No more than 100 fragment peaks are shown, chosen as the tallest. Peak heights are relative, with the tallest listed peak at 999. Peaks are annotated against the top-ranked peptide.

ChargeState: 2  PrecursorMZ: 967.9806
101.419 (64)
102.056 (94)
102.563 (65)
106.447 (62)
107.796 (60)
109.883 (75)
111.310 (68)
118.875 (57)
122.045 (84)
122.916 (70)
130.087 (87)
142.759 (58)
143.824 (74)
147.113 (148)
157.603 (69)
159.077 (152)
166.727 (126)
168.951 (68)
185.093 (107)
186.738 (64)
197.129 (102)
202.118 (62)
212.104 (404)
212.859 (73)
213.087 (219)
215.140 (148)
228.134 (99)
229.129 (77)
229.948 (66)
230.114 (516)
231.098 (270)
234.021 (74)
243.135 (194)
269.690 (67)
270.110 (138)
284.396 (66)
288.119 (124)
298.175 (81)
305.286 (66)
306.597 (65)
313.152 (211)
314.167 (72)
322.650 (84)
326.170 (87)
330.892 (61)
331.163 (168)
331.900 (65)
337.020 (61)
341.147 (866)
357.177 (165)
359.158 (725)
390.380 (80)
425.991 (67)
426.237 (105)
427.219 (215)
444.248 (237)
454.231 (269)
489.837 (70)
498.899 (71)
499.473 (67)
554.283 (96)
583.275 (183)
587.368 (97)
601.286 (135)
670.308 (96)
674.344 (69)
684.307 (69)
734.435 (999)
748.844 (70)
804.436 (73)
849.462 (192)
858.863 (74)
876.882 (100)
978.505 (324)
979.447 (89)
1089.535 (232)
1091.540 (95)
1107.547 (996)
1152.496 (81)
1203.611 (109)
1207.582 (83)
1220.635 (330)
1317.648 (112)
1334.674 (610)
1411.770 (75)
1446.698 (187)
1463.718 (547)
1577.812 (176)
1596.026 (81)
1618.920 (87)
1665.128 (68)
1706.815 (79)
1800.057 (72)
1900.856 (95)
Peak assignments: 102.056 E immonium; 130.087 y1-17; 147.113 y1; 159.077 int. GT; 202.118 a3; 212.104 b3-18; 213.087 int. TQ[Deamidated]-18; 215.140 int. Q[Deamidated]I-28; 228.134 int. NI; 230.114 b3; 231.098 int. TQ[Deamidated]; 243.135 int. Q[Deamidated]I; 270.110 int. GTQ[Deamidated]-18; 288.119 int. GTQ[Deamidated]; 331.163 a4; 341.147 b4-18; 357.177 int. IEN; 359.158 b4; 454.231 b5-18; 554.283 y9^2; 583.275 b6-18; 587.368 y5; 601.286 b6; 734.435 y6; 849.462 y7; 978.505 y8; 1089.535 y9-18; 1107.547 y9; 1203.611 y10-17; 1220.635 y10; 1317.648 y11-17; 1334.674 y11; 1446.698 y12-17; 1463.718 y12
Candidate: AGTQ[Deamidated]IENIEEDFRNGLK
Confidence in the match: firm, 99%
Next best: none close
PTMs: deamidation on Q4
Elemental formula: C82H131N23O31
Theoretical neutral mass: 1933.9381 Da
Explained intensity: 66%
Cleavages seen: 11 of 16
Residues whose order the peaks leave open: A1-T3, R13-L16

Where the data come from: The sample was obtained from Homo sapiens. Conditions of this sample: clinical group: histologically normal; time: adult; material: heart; extract: basic reversed-phase peptide fractionation; method: basic reversed-phase fractionation, LTQ Orbitrap Velos; fraction: 22. Protease for the digest: trypsin. The method of fragmentation was HCD.